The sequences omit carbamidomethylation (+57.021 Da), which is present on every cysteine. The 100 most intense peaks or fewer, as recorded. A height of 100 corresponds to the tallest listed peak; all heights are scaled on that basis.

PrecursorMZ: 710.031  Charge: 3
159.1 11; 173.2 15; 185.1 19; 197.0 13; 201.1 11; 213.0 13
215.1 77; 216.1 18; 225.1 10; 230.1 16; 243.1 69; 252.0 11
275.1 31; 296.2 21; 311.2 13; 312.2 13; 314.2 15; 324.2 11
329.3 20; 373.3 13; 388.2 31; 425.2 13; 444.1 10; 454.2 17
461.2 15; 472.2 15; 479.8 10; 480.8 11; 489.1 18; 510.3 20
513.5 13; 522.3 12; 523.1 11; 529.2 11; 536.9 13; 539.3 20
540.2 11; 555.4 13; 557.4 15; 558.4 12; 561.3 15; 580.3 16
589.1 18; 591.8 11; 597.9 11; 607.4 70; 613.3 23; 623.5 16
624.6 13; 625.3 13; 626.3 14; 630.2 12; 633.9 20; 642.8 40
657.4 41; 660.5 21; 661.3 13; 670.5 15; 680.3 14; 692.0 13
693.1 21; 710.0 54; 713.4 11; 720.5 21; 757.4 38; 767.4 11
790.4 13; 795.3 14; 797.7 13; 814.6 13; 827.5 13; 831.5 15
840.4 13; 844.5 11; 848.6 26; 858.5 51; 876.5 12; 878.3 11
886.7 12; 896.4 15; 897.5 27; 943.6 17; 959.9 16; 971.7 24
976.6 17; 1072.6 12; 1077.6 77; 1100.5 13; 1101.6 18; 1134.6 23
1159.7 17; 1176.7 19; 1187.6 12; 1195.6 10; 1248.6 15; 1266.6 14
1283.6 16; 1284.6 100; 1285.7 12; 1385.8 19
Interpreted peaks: 215.1 = a2, 225.1 = b2-18, 243.1 = b2, 454.2 = y3, 536.9 = y9(2+), 555.4 = y4, 630.2 = b5, 642.8 = y11(2+), 670.5 = y5, 757.4 = y6, 844.5 = b7, 858.5 = y7, 943.6 = y16(2+), 971.7 = y8, 1072.6 = y9, 1187.6 = y10, 1284.6 = y11, 1285.7 = y11 iso1, 1385.8 = y12
Potential peptides:
  LEICNLTPDTLTSDTYK(+8.01)K(+8.01), 99%
Chemical formula: C79[13C]12H150N18[15N]4O33S
Calculated mass: 2127.0740 Da
Matched intensity: 28%
Protein match: Calpain-2 catalytic subunit (CAPN2, P17655)
Organism: Homo sapiens
Neutral mass: 2127.071 Da
Order taken from the database: L1-E2, I3-N5, Y16-K18

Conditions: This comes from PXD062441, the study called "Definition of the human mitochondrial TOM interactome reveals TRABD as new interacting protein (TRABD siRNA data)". Sample origin: Homo sapiens. Sample details: strain: HEK293 Flp-In T-REx; material: whole cell lysate; medium: SILAC DMEM high glucose with 10% dialyzed FBS; time: 72 h after siRNA transfection; silac mix: TRABD siRNA versus non-targeting siRNA. Digest: trypsin. Instrument used: Orbitrap Ascend. Fragmentation used: HCD. Expect fragment mass errors of up to 0.5 m/z.